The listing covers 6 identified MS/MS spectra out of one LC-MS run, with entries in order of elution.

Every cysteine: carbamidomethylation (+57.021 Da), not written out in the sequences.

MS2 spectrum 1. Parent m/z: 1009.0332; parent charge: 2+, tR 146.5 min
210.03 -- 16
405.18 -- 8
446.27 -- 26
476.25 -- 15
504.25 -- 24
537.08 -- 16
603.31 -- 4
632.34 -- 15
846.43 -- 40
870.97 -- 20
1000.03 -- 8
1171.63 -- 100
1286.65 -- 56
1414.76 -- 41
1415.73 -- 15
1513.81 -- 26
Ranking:
1. FEAGVVKDPITIDADATVR (prob. 90%)
Monoisotopic mass: 2016.0528 Da
Mass error: -0.5 ppm
From protein: Inosine-5'-monophosphate dehydrogenase (guaB, Q88P22)
Position in protein: 89-107
Stretches of unproven order: F1-E2, A3-G4, P9-D13, A14-D15, A16-R19
Fragment ions:
- 405.18: b4
- 446.27: y4
- 476.25: a5
- 504.25: b5
- 603.31: b6
- 632.34: y6
- 846.43: b8
- 870.97: y17(2+)
- 1000.03: p-18(2+)
- 1171.63: y11
- 1286.65: y12
- 1414.76: y13
- 1513.81: y14

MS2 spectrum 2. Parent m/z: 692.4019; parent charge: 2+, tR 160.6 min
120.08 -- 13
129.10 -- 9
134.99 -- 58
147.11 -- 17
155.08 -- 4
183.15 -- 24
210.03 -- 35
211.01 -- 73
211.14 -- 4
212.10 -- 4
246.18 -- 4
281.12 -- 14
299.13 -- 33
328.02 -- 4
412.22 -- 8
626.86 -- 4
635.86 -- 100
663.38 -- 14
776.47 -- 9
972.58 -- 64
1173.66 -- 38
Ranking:
1. LPGGSPVLAQAFVK (prob. 99%)
Monoisotopic mass: 1382.7922 Da
Mass error: -2.1 ppm
From protein: Tryptophan 2-monooxygenase (PP_4983, Q88D45)
Position in protein: 219-232
Stretches of unproven order: G3-S5, P6-V7, A9-F12
Fragment ions:
- 120.08: immonium F
- 129.10: y1-18
- 147.11: y1
- 155.08: internal PG
- 183.15: a2
- 211.14: b2
- 212.10: internal PGG
- 246.18: y2
- 299.13: internal PGGS
- 412.22: b5
- 626.86: y13-18(2+)
- 635.86: y13(2+)
- 663.38: y6
- 776.47: y7
- 972.58: y9
- 1173.66: y12

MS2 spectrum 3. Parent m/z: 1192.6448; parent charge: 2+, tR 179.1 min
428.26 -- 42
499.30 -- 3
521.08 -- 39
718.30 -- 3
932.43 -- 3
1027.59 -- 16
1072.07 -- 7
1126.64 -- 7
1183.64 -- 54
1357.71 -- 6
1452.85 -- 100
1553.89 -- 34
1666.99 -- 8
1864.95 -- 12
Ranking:
1. EISMQELTPTKVTGTLNIPVGR (prob. 90%)
Monoisotopic mass: 2383.2781 Da
Mass error: -1.3 ppm
From protein: Aspartate-semialdehyde dehydrogenase (asd, Q88LE4)
Position in protein: 311-332
Stretches of unproven order: E1-E6, P9-K11, T13-I18, P19-R22
Fragment ions:
- 428.26: y4
- 718.30: b6
- 932.43: b8
- 1027.59: y10
- 1126.64: y11
- 1183.64: p-18(2+)
- 1357.71: b12
- 1452.85: y14
- 1553.89: y15
- 1666.99: y16

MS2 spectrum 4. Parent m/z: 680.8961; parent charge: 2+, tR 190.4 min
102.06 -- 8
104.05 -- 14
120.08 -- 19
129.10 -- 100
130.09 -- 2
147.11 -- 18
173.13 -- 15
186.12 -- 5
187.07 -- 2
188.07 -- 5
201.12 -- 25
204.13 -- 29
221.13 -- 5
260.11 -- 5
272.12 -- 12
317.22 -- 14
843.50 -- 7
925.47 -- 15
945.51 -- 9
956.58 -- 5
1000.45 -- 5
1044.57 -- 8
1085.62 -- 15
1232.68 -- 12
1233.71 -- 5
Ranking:
1. KFELDLAQVLGK (prob. 99%)
Monoisotopic mass: 1359.7762 Da
Mass error: +1.1 ppm
From protein: Alcohol dehydrogenase, zinc-containing (PP_1720, Q88M54)
Position in protein: 234-245
Stretches of unproven order: D5-Q8
Fragment ions:
- 102.06: immonium E
- 120.08: immonium F
- 129.10: y1-18
- 130.09: y1-17
- 147.11: y1
- 186.12: y2-18
- 204.13: y2
- 317.22: y3
- 843.50: y8
- 945.51: b8
- 956.58: y9
- 1044.57: b9
- 1085.62: y10
- 1232.68: y11

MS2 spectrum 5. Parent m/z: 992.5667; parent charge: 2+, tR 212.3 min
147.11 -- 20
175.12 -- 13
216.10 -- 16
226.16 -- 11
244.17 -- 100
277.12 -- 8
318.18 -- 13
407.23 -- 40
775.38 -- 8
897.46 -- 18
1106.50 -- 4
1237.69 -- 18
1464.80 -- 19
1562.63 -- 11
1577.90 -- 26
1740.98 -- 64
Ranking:
1. ALDVVRLEPLMIGGIYPK (prob. 90%)
Monoisotopic mass: 1983.1227 Da
Mass error: -1.9 ppm
From protein: Penicillin-binding protein 1B (mrcB, Q88DY5)
Position in protein: 146-163
Stretches of unproven order: A1-M11, I12-G14
Fragment ions:
- 147.11: y1
- 226.16: y2-18
- 244.17: y2
- 407.23: y3
- 1237.69: b11
- 1464.80: b14
- 1577.90: b15
- 1740.98: b16

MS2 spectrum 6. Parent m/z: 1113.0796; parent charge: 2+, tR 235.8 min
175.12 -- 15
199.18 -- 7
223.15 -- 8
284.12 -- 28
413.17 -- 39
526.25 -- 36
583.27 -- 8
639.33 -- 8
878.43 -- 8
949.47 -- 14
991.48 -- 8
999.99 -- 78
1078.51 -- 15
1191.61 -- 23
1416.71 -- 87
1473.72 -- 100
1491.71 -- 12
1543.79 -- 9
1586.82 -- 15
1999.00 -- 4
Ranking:
1. IIPADELGPGALEAGAAEFIDR (prob. 90%)
Monoisotopic mass: 2224.1376 Da
Mass error: +3.2 ppm
From protein: Gluconate 2-dehydrogenase gamma subunit (PP_3384, Q88HH4)
Position in protein: 77-98
Stretches of unproven order: P3-E6, P9-A11, G15-D21
Fragment ions:
- 175.12: y1
- 199.18: a2
- 284.12: internal PAD
- 413.17: internal PADE
- 526.25: internal PADEL
- 583.27: internal PADELG
- 639.33: b6
- 878.43: y8
- 949.47: y9
- 991.48: y20-17(2+)
- 999.99: y20(2+)
- 1078.51: y10
- 1191.61: y11
- 1416.71: y14
- 1473.72: y15
- 1586.82: y16
- 1999.00: y20

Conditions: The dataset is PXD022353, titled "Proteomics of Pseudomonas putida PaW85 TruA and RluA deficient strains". Taxonomy: Pseudomonas putida KT2440. Recorded for this sample: strain: PaW85 (KT2440 isogenic); material: whole cells; genotype: wild type; medium: M9 glucose + casamino acids; time: mid-log phase. Digestion enzyme: trypsin. Analysis was carried out on LTQ Orbitrap XL.